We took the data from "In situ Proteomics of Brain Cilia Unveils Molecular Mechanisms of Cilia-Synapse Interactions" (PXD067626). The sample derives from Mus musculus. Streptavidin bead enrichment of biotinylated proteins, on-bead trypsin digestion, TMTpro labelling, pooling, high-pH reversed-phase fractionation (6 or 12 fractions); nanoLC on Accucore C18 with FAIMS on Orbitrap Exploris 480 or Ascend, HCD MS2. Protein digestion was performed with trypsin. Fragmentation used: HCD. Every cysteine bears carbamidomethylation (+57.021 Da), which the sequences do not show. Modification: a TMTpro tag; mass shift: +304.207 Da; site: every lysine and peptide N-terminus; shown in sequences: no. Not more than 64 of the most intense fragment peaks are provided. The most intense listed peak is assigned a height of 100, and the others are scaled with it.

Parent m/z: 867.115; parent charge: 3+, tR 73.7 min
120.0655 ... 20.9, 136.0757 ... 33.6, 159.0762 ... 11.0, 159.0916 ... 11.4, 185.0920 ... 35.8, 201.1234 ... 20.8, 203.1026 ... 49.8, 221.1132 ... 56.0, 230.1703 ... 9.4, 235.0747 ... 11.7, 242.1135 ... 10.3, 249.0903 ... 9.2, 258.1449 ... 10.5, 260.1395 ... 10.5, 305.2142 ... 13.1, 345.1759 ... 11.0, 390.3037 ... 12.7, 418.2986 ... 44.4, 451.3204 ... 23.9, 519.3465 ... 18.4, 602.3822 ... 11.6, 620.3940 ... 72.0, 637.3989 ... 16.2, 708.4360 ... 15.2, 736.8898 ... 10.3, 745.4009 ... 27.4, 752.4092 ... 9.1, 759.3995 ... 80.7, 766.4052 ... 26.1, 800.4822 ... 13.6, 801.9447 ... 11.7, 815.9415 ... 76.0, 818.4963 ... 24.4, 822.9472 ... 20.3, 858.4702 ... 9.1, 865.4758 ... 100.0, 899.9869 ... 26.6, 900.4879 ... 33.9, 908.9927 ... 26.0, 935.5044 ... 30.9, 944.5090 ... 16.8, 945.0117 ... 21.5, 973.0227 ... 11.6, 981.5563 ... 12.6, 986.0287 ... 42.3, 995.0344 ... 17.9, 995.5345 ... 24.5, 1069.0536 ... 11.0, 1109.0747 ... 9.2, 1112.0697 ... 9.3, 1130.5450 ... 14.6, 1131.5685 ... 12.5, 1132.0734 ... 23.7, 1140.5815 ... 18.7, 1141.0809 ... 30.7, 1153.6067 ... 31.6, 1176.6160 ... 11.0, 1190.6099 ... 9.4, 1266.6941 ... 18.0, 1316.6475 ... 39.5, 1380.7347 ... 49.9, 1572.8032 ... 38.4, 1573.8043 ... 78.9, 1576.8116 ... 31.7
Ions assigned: 120.0655: y1 | 221.1132: y2 | 418.2986: b1 | 519.3465: b2 | 620.3940: b3 | 818.4963: b5 | 981.5563: b6 | 1153.6067: b8 | 1266.6941: b9 | 1380.7347: b10 | 759.3995: b11++ | 815.9415: b12++ | 865.4758: b13++ | 908.9927: b14++ | 944.5090: b15++ | 995.0344: b16++ | 1112.0697: b18++ | 1140.5815: b19++ | 203.1026: y2-H2O | 602.3822: b3-H2O | 800.4822: b5-H2O | 899.9869: b14-H2O++ | 935.5044: b15-H2O++ | 986.0287: b16-H2O++ | 1131.5685: b19-H2O++ | 1132.0734: b19-NH3++ | 390.3037: a1 | 159.0762: int. SA | 201.1234: int. VT | 235.0747: int. M(ox)S | 249.0903: int. TM(ox) | 258.1449: int. VSA | 345.1759: int. SGVT | 136.0757: Y immonium | 305.2142: tag ion | 900.4879: b14-H2O++ iso1 | 945.0117: b15++ iso1 | 995.5345: b16++ iso1 | 1141.0809: b19++ iso1
Peptide: LTTPTYGDLNHLVSATM(ox)SGVTT
Probability: 0.99
Close rivals: -
Chemical formula: C106[13C]7H184N26[15N]2O39S
Theoretical neutral mass: 2598.3172 Da
Explained intensity: 70%
Bonds covered: 18 of 21
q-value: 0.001
Measured neutral mass: 2598.323 Da
Termini: one end was not made by the enzyme
Order taken from the database: P4-T5, G7-D8, M17-S18